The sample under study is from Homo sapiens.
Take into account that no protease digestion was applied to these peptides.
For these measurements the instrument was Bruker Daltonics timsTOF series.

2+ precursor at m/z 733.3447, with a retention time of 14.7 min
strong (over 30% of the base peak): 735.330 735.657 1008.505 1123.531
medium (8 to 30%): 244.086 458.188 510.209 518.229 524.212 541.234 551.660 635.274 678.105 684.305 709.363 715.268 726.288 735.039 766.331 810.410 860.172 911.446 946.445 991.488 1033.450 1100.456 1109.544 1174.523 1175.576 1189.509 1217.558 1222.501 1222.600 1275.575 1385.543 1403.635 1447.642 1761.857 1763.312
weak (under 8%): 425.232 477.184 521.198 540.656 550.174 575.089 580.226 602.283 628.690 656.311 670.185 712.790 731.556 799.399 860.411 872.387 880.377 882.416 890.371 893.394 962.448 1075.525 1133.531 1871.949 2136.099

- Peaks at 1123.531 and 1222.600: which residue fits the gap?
  The observed gap, 99.069, agrees with the residue mass of valine (V), 99.068.

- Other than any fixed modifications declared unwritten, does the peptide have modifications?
  No modifications to list.

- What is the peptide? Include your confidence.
  NEVDPTTNSARVY (confidence 0.99)

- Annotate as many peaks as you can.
  709.363: y6, 810.410: y7, 911.446: y8, 1008.505: y9, 1123.531: y10, 1222.600: y11, 244.086: b2, 458.188: b4, 991.488: y9-NH3

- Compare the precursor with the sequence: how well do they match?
  The theoretical value, m/z 733.3495, yields a relative error of -6.6 ppm.

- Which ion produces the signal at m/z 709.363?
  The peak at m/z 709.363 belongs to y6, i.e. the last 6 residues (NSARVY), charge 1+.

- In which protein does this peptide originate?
  Reduced folate transporter (SLC19A1, P41440), residues 293 to 305.